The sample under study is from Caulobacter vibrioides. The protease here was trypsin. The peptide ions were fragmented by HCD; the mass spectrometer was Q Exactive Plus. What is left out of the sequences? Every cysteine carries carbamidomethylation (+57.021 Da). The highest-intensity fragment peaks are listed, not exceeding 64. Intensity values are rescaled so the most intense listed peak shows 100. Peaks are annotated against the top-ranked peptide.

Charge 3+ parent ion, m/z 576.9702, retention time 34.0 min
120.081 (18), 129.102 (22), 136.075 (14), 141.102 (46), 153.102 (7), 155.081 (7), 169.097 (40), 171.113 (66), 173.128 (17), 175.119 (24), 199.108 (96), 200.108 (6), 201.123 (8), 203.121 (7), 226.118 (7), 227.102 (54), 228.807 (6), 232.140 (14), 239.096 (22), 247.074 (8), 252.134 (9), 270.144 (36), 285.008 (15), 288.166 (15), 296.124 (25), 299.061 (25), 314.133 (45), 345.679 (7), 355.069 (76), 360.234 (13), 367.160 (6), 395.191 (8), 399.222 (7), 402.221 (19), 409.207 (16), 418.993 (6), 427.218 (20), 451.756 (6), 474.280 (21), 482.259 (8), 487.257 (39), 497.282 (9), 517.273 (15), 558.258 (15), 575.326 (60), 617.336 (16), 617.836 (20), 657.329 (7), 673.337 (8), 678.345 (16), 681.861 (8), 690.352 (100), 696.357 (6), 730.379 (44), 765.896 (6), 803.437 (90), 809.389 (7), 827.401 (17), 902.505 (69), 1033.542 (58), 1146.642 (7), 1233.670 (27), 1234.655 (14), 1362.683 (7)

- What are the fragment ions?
  * 175.12 = y1
* 232.14 = y2
* 360.23 = y3
* 474.28 = y4
* 575.33 = y5
* 288.17 = y5^2
* 690.35 = y6
* 345.68 = y6^2
* 803.44 = y7
* 402.22 = y7^2
* 902.51 = y8
* 451.76 = y8^2
* 1033.54 = y9
* 517.27 = y9^2
* 1146.64 = y10
* 1233.67 = y11
* 617.34 = y11^2
* 1362.68 = y12
* 681.86 = y12^2
* 730.38 = y13^2
* 487.26 = y13^3
* 765.90 = y14^2
* 199.11 = b2
* 270.14 = b3
* 696.36 = b7
* 827.40 = b8
* 673.34 = y6-NH3
* 252.13 = b3-H2O
* 678.35 = b7-H2O
* 809.39 = b8-H2O
* 171.11 = a2
* 141.10 = internal PA-CO
* 169.10 = internal PA
* 173.13 = internal SI-CO
* 201.12 = internal SI
* 227.10 = internal PE
* 296.12 = internal PES-H2O
* 314.13 = internal PES
* 395.19 = internal PAPE
* 427.22 = internal PESI
* 558.26 = internal PESIM
* 657.33 = internal PESIMV
* 617.84 = y11^2+i

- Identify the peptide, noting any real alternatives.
  TPAPESIMVIDTNKGR
Est. probability: 99%